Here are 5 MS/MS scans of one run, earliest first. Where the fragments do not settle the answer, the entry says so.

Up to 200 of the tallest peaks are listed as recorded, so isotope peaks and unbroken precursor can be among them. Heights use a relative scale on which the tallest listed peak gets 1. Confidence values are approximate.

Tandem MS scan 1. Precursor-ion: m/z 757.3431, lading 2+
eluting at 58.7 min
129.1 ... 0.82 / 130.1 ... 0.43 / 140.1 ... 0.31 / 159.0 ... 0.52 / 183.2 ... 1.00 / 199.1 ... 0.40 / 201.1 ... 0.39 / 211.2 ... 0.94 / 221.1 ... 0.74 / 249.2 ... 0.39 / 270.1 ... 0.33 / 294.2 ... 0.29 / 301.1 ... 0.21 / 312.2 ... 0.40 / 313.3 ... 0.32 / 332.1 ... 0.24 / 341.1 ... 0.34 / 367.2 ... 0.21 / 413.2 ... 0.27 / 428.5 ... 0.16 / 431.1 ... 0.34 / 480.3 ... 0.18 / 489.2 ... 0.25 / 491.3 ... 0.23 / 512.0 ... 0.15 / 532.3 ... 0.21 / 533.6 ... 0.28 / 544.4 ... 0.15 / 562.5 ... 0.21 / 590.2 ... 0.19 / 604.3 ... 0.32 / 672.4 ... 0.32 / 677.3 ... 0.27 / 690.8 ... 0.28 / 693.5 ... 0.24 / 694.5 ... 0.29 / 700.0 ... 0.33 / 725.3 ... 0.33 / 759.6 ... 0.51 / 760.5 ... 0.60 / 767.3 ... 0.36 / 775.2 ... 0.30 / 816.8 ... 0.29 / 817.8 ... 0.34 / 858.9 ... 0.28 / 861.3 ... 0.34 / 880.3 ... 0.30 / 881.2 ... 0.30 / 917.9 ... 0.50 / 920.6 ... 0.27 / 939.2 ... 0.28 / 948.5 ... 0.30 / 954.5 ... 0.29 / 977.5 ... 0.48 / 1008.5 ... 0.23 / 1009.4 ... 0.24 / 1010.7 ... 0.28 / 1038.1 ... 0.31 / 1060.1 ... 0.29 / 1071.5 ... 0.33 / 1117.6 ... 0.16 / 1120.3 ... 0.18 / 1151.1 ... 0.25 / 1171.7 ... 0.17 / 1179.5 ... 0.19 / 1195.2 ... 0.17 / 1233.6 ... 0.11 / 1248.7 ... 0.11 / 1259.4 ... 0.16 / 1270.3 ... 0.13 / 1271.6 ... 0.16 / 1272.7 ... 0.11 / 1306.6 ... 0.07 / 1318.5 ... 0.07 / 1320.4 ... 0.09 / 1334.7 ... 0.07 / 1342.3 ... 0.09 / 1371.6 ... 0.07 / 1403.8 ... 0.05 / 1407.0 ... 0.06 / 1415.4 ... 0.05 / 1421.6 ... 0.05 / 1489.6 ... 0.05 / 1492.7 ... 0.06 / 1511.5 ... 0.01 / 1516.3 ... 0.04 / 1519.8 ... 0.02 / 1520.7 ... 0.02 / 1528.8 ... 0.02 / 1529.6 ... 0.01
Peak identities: -
What it could be: unidentified
Neutral mass: 1512.672 Da

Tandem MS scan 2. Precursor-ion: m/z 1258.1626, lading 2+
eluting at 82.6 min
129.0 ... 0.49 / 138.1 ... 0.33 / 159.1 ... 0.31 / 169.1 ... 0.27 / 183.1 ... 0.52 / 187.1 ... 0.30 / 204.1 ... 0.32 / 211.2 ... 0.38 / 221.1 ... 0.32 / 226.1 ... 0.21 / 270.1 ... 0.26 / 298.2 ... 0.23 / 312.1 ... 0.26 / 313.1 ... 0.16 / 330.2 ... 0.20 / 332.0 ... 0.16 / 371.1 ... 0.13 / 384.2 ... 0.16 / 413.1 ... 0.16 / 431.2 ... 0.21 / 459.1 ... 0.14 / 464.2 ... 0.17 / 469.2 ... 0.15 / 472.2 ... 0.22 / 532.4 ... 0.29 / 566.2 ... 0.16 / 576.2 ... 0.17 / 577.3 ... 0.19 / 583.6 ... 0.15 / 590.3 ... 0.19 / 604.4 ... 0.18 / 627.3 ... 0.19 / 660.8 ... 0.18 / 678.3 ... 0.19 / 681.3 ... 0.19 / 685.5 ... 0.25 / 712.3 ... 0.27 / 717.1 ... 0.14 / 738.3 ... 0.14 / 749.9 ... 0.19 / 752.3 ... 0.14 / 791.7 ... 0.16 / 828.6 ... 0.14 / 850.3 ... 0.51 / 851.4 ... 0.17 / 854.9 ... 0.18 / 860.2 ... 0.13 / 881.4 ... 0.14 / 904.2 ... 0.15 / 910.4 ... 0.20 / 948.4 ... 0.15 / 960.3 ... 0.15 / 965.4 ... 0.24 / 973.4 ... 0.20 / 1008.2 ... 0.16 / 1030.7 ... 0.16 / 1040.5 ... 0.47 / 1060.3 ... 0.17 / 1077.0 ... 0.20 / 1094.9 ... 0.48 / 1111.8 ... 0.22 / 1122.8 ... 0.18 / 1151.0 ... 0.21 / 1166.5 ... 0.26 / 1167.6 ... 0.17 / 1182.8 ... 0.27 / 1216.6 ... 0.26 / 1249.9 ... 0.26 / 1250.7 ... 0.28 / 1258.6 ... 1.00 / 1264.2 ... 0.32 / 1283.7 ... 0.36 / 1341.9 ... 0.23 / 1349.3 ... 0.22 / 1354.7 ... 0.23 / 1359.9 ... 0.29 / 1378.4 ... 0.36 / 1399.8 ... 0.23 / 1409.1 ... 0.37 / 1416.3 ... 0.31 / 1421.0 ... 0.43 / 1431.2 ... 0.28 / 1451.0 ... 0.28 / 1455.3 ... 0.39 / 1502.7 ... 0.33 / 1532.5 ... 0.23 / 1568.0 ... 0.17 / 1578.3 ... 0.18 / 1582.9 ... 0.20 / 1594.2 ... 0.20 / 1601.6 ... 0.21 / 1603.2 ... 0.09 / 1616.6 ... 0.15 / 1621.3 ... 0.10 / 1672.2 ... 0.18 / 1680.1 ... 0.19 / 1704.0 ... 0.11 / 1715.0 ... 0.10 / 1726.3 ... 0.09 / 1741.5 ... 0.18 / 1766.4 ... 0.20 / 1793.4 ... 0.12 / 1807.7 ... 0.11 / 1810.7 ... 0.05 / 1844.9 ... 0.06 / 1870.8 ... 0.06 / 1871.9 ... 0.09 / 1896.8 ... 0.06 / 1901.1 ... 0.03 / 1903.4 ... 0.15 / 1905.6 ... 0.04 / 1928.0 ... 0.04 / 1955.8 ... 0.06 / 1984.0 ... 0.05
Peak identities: -
What it could be: unassigned
Neutral mass: 2514.311 Da

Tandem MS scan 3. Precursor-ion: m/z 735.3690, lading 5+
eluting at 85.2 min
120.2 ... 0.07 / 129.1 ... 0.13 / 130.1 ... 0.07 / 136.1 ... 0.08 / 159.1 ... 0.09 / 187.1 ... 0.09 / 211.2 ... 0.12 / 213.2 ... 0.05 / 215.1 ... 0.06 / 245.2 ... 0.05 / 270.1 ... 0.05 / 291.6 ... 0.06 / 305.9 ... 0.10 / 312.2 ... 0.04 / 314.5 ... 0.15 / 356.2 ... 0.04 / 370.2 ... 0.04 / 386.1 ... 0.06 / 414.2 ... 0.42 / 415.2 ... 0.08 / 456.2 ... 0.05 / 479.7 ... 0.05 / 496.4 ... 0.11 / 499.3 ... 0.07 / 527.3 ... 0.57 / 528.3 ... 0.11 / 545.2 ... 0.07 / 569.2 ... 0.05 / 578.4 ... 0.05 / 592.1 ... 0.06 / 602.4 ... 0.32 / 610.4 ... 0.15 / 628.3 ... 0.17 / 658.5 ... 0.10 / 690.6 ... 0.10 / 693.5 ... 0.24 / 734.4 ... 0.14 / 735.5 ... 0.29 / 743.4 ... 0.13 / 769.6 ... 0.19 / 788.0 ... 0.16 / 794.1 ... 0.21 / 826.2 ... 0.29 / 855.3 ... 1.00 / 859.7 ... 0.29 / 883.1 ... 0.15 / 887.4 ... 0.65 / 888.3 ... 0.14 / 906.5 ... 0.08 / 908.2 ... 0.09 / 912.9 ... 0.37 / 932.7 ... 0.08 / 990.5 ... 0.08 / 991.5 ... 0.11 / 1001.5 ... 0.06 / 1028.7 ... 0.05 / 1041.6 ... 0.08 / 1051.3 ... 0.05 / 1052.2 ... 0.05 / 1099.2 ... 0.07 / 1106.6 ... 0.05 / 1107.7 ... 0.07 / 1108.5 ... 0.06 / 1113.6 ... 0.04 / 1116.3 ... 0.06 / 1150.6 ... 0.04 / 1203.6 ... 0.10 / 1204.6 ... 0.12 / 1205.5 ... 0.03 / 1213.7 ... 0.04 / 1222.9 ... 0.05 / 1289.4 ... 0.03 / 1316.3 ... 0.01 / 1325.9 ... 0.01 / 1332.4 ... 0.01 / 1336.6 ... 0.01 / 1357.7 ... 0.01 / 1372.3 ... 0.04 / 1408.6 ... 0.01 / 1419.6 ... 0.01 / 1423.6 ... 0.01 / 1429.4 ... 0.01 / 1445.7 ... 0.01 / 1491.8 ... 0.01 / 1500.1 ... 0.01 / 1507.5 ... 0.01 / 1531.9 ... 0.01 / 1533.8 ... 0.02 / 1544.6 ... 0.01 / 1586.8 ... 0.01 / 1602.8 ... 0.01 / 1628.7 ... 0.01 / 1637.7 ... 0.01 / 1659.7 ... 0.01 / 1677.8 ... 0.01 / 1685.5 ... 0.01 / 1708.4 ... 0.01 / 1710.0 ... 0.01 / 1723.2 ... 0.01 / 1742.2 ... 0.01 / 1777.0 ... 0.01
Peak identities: -
What it could be: none found
Neutral mass: 3671.809 Da

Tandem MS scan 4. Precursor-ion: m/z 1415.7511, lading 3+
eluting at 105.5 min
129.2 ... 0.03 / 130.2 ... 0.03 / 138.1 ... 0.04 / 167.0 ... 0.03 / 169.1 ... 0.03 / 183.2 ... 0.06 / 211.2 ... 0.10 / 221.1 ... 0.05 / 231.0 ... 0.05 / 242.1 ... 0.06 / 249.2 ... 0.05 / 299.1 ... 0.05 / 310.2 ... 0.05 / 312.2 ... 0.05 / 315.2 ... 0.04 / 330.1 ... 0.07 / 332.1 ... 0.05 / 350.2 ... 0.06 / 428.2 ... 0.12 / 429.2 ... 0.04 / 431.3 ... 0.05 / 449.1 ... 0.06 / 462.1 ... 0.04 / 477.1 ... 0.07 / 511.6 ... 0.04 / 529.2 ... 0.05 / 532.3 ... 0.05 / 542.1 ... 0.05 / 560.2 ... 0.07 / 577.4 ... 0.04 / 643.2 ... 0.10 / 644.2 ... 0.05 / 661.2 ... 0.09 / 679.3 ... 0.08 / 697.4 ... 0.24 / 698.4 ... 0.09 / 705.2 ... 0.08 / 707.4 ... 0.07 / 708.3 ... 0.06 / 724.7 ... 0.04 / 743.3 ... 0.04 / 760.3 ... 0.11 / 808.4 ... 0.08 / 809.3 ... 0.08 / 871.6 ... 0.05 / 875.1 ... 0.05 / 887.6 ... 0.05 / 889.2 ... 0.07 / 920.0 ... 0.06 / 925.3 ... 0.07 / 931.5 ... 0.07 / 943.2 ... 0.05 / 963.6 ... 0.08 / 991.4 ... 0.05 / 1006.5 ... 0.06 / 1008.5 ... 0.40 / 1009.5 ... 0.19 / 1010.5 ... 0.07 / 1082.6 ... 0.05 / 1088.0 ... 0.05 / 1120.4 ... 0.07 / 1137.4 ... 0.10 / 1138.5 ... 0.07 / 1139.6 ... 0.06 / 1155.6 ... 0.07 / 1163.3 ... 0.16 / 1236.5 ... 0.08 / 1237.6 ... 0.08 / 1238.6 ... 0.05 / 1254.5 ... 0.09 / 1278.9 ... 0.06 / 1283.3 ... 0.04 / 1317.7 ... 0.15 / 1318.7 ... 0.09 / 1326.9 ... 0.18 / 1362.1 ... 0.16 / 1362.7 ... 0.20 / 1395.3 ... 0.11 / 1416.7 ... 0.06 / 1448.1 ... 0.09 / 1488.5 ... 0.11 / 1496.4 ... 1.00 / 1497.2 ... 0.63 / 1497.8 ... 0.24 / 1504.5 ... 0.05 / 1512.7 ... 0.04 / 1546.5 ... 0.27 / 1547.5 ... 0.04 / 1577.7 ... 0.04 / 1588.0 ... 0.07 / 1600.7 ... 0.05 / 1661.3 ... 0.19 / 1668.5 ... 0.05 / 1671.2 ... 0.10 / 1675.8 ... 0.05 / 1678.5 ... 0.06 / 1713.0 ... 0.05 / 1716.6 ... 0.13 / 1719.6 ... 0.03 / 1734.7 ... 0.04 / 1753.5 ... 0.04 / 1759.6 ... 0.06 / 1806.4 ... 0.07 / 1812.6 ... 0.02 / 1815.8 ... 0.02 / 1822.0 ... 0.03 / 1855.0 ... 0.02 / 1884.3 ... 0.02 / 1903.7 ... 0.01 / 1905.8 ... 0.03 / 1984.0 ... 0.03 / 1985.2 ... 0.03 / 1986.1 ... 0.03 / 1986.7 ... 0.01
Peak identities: -
What it could be: none found
Neutral mass: 4244.231 Da

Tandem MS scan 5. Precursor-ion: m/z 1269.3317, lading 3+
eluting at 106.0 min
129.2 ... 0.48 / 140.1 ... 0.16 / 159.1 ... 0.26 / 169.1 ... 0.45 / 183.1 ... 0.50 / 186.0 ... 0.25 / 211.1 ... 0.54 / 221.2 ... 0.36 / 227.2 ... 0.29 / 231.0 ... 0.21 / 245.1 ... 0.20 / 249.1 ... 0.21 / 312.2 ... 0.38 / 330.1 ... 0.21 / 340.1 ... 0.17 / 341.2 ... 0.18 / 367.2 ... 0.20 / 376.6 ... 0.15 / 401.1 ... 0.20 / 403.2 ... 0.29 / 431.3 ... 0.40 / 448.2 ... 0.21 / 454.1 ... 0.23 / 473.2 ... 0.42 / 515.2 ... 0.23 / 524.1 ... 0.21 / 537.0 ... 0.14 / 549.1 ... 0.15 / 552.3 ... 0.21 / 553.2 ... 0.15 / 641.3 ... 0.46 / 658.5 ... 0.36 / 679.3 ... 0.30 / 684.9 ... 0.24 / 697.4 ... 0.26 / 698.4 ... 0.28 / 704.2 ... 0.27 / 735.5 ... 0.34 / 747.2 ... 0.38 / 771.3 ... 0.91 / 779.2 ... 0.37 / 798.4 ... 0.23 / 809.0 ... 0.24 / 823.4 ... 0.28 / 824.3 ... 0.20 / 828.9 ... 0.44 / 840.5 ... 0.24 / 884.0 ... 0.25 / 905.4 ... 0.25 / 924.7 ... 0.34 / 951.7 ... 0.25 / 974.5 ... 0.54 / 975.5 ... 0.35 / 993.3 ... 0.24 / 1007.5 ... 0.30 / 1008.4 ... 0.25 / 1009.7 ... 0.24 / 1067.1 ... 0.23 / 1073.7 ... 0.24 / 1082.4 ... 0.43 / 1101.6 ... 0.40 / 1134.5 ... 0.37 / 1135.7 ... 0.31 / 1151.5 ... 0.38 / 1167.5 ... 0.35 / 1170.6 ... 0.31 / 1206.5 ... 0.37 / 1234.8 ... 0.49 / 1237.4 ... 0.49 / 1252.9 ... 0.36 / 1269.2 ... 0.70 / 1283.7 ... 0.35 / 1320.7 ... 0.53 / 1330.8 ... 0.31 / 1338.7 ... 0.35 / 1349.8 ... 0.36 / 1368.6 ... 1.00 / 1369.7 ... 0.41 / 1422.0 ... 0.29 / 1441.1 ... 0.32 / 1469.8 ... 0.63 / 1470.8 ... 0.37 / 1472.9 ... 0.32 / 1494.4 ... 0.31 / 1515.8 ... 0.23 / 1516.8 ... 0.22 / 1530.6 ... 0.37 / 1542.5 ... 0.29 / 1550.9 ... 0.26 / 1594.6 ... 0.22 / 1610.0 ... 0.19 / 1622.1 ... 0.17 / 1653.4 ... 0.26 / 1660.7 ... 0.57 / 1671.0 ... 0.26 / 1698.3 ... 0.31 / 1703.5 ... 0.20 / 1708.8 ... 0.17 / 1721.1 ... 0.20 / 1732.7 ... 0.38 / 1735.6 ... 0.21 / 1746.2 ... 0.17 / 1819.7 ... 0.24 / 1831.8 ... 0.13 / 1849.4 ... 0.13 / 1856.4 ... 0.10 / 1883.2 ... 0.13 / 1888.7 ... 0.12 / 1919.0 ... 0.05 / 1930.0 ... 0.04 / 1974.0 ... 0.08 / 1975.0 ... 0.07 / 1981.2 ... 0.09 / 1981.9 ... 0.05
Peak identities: -
What it could be: no confident match
Neutral mass: 3804.973 Da

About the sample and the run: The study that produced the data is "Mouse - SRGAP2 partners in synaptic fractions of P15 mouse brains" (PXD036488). Organism: Mus musculus. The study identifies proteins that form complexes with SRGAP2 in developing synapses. Sample conditions: strain: Swiss; material: brain synaptic membrane fraction; time: postnatal day 15; extract: co-immunoprecipitation, on-bead tryptic digest. Proteins were digested with trypsin. Instrument = Orbitrap Fusion; fragmentation = HCD. The fragment scans are low resolution (about ±0.5 m/z).